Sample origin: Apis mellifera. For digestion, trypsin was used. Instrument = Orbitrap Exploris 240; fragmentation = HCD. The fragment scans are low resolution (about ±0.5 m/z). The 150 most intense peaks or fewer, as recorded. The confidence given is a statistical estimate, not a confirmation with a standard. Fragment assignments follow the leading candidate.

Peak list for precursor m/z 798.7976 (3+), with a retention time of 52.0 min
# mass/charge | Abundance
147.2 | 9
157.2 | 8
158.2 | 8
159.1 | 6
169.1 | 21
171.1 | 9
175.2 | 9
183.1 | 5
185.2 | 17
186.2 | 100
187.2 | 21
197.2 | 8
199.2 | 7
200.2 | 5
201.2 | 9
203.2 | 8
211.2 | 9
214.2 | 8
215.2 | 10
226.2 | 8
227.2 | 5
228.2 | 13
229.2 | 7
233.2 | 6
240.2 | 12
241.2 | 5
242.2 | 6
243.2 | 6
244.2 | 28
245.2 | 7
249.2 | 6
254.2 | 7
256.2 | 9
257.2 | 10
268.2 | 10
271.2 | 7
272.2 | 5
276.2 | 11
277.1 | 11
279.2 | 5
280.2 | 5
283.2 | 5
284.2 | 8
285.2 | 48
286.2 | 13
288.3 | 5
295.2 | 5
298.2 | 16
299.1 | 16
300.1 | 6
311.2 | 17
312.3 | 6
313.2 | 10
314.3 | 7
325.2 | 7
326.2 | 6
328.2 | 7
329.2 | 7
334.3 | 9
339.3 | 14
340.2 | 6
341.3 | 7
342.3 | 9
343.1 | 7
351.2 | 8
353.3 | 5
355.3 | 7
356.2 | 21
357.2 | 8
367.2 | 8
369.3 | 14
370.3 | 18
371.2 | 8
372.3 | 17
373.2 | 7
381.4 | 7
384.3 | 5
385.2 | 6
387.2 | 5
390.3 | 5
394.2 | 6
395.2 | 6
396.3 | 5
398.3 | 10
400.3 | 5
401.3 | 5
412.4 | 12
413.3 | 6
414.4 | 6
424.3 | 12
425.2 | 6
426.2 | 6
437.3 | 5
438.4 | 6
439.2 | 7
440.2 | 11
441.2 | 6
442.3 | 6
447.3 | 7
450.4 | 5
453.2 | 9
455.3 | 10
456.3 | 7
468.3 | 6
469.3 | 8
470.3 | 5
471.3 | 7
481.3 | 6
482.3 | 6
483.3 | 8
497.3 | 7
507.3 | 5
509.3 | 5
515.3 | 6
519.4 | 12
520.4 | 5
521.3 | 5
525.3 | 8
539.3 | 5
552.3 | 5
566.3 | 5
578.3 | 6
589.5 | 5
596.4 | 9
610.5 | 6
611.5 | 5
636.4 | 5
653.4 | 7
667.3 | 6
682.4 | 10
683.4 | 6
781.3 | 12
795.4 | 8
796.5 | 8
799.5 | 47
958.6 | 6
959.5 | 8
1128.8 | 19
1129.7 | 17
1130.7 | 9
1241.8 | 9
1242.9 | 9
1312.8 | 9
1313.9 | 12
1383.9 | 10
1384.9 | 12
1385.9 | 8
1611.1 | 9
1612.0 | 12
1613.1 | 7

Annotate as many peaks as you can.
147.2: y1 +K
244.2: y2 +P
372.3: y3 +K
519.4: y4 +F
682.4: y5 +Y
795.4: y6 +L
398.3: y6 2+
958.6: y7 +Y
1128.8: y9 +GL
1241.8: y10 +L
1312.8: y11 +A
1383.9: y12 +A
1611.1: y15 +GGL
186.2: b2 +AN
285.2: b3 +V
356.2: b4 +A
469.3: b5 +L
226.2: y2-H2O
355.3: y3-NH3
169.1: b2-NH3
268.2: b3-NH3
339.3: b4-NH3
552.3: b6-H2O
257.2: a3
520.4: y4 isotope
683.4: y5 isotope
1612.0: y15 isotope

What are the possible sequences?
ANVALTTIGGLAALGLYLYFKPK [99%]

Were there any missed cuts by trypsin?
No missed cleavages.

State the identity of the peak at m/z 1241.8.
m/z 1241.8 = y10; the last 10 residues (LGLYLYFKPK), charge 1+.

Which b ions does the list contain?
b2, b3, b4 and b5.